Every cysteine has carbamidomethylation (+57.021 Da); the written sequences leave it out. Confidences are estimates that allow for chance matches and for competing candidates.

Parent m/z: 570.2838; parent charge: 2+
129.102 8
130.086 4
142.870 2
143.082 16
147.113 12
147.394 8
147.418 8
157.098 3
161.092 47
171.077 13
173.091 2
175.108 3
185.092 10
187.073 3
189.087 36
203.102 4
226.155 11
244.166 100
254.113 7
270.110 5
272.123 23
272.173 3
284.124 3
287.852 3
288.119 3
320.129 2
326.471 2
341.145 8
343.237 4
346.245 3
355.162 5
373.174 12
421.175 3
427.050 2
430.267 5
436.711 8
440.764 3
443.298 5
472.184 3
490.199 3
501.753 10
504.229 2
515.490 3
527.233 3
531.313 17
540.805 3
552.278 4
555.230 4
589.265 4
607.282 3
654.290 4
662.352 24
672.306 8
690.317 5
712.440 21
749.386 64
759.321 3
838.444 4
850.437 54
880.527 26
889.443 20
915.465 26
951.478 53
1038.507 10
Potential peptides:
* TSTTSMTSVPK: near certain
Mods: none; Theoretical neutral mass: 1138.5540 Da; Precursor mass error: -0.8 ppm; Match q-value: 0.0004; Precursor neutral mass: 1138.553 Da
What each peak is:
129.102 8 y1-18
130.086 4 y1-17
142.870 2 n/a
143.082 16 n/a
147.113 12 y1
147.394 8 n/a
147.418 8 n/a
157.098 3 n/a
161.092 47 a2
171.077 13 b2-18
173.091 2 n/a
175.108 3 internal TT-28
185.092 10 internal TT-18
187.073 3 n/a
189.087 36 b2
203.102 4 internal TT
226.155 11 y2-18
244.166 100 y2
254.113 7 n/a
270.110 5 n/a
272.123 23 b3-18
272.173 3 n/a
284.124 3 n/a
287.852 3 n/a
288.119 3 n/a
320.129 2 internal TSM
326.471 2 n/a
341.145 8 n/a
343.237 4 y3
346.245 3 n/a
355.162 5 n/a
373.174 12 b4-18
421.175 3 internal TTSM
427.050 2 n/a
430.267 5 y4
436.711 8 n/a
440.764 3 n/a
443.298 5 n/a
472.184 3 n/a
490.199 3 n/a
501.753 10 n/a
504.229 2 n/a
515.490 3 n/a
527.233 3 n/a
531.313 17 y5
540.805 3 n/a
552.278 4 n/a
555.230 4 n/a
589.265 4 n/a
607.282 3 n/a
654.290 4 n/a
662.352 24 y6
672.306 8 n/a
690.317 5 n/a
712.440 21 n/a
749.386 64 y7
759.321 3 n/a
838.444 4 n/a
850.437 54 y8
880.527 26 n/a
889.443 20 n/a
915.465 26 n/a
951.478 53 y9
1038.507 10 y10

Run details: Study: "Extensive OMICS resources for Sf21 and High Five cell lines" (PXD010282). The study's record names Spodoptera frugiperda and Trichoplusia ni. Experimental condition: strain: High Five; material: cells; extract: tryptic peptides, high pH reversed-phase prefractionated; method: MaxQuant Andromeda peak list, HCD FTMS. Digest: trypsin. The peak lists were processed by MaxQuant, which moves fragments of known charge to their 1+ m/z.